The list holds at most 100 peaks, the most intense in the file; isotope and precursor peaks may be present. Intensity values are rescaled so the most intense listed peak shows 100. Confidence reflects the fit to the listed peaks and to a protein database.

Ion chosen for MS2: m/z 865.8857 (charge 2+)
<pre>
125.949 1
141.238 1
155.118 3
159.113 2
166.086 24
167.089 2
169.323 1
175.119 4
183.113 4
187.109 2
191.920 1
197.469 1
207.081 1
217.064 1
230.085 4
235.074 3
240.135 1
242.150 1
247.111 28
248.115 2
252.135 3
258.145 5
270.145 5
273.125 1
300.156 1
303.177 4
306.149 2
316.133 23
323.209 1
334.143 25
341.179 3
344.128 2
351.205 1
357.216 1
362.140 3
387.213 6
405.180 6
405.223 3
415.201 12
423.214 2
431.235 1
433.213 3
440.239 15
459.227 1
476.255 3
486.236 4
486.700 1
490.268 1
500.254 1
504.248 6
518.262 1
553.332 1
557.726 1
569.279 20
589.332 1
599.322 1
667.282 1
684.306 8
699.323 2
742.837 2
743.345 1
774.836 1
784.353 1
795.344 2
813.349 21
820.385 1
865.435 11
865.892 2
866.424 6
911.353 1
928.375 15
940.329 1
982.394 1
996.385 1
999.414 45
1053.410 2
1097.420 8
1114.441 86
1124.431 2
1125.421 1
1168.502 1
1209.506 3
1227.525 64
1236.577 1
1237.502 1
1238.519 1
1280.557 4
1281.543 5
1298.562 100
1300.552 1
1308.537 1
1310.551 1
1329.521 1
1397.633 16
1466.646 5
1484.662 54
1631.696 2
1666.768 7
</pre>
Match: VM[Oxidation]SVAIDADEDEHQR
Match confidence: secure, 99%
PTMs: oxidation on M2
Formula: C69H111N21O29S
Mass error: -0.5 ppm
Bonds covered: 14 of 14
Ion assignments: 175.119 (y1), 303.177 (y2), 440.239 (y3), 569.279 (y4), 684.306 (y5), 813.349 (y6), 928.375 (y7), 999.414 (y8), 1114.441 (y9), 557.726 (y9^2+), 1227.525 (y10), 1298.562 (y11), 1397.633 (y12), 699.323 (y12^2+), 1484.662 (y13), 742.837 (y13^2+), 1631.696 (y14), 247.111 (b2), 334.143 (b3), 433.213 (b4), 504.248 (b5), 423.214 (y3-NH3), 667.282 (y5-NH3), 795.344 (y6-H2O), 911.353 (y7-NH3), 982.394 (y8-NH3), 1097.420 (y9-NH3), 1209.506 (y10-H2O), 1280.557 (y11-H2O), 1281.543 (y11-NH3), 1466.646 (y13-H2O), 183.113 (b2-CH4SO), 270.145 (b3-CH4SO), 316.133 (b3-H2O), 415.201 (b4-H2O), 486.236 (b5-H2O), 553.332 (b6-CH4SO), 599.322 (b6-H2O), 306.149 (a3), 476.255 (a5), 865.892 (precursor^2+), 159.113 (int(SV-CO)), 187.109 (int(SV)), 207.081 (int(M[Oxidation]S-CO)), 217.064 (int(M[Oxidation]S-H2O)), 235.074 (int(M[Oxidation]S)), 240.135 (int(SVA-H2O)), 258.145 (int(SVA)), 300.156 (int(AID)), 405.180 (int(M[Oxidation]SVA)), 248.115 (b2 13C), 743.345 (y13^2+ 13C)

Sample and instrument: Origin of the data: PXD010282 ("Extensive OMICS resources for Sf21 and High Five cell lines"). The study covers Spodoptera frugiperda and Trichoplusia ni. The digestion used trypsin. Note that fragments of known charge are reported as if singly charged.